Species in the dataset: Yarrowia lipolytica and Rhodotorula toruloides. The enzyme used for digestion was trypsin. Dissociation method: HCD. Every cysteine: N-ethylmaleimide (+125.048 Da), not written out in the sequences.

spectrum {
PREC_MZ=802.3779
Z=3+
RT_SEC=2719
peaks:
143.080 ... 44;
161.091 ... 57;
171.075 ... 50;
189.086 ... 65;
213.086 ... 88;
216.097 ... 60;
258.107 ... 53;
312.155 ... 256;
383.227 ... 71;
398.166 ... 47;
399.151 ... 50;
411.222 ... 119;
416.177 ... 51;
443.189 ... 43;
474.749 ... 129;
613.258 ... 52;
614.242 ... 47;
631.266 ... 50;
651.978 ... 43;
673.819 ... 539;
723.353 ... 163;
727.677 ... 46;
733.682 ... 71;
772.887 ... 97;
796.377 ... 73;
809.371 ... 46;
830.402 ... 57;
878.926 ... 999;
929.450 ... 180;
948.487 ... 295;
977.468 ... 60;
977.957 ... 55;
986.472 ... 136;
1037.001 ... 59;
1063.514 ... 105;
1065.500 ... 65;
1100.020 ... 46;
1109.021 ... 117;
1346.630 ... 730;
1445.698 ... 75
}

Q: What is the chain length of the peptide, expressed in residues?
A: The peptide is 23 residues long.

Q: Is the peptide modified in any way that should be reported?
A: No, there is none to report.

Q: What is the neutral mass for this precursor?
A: (m/z − 1.00728) × 3 = 2404.112 Da.

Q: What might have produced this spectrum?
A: STSGTNTPDVVPADDPSRFENAK (99%)

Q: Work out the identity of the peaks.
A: y16^2 878.93, y12 1346.63, y12^2 673.82, y8 948.49, internal-PDV 312.16, y17^2 929.45, y13^2 723.35, y18^2 986.47, y8^2 474.75, internal-PDVV 411.22, y21^2 1109.02, y9 1063.51, y14^2 772.89, internal-PD 213.09, y13 1445.70, precursor-H2O^3 796.38, y20^2 1065.50, b2 189.09, y18-H2O^2 977.47, internal-TN 216.10, y19^2 1037.00, a2 161.09, y15^2 830.40, y18-NH3^2 977.96, b3-H2O 258.11, b5-H2O 416.18, internal-PADD 399.15, b2-H2O 171.08, b7-H2O 631.27, y21-H2O^2 1100.02

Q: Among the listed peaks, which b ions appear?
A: b2.

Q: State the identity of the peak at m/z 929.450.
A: Peak m/z 929.450 -> y17^2: the last 17 residues (TPDVVPADDPSRFENAK), charge 2+.

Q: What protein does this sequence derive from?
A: Sec7 guanine nucleotide exchange factor (AAT19DRAFT_10321, A0A2T0A0G0, Rhodotorula toruloides), residues 961 to 983; it is shared, with other genes numbering 3.